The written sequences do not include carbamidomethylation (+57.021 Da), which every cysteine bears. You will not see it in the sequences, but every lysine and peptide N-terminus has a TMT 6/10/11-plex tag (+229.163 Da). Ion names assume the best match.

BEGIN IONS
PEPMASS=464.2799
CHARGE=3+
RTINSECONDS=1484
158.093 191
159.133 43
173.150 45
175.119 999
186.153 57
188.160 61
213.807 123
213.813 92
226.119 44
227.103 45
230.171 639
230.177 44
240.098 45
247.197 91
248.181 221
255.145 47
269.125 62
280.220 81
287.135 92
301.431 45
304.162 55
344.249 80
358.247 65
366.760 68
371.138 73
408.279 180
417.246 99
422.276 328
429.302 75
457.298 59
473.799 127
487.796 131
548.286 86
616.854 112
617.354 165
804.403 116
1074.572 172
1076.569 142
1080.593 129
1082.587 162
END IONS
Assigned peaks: 175.119: y1 +R; 304.162: y2 +E; 417.246: y3 +L; 548.286: y4 +M; 226.119: y5^3 +Q; 804.403: y6 +Q; 358.247: b2^2 +KQ; 422.276: b3^2 +Q; 487.796: b4^2 +M; 158.093: y1-17; 287.135: y2-17; 230.171: intact tag
ID: KQQMLER (confidence 99%)
Modified residues: only the fixed ones
Molecular formula: C54[13C]8H109N15[15N]2O16S
Calculated mass: 1389.8168 Da
Mass error: +0.8 ppm
Measured neutral mass: 1389.818 Da

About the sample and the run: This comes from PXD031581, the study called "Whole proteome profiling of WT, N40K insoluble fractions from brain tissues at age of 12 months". Biological source: Mus musculus. Recorded for this sample: run type: fraction series; material: hippocampus; time: 12 months of age; extract: RIPA-insoluble fraction (8 M urea, 2% SDS); tmt mix: wild type and N40K transgenic; fraction: 15. The enzyme used for digestion was trypsin. Run on Q Exactive HF, fragmented with HCD.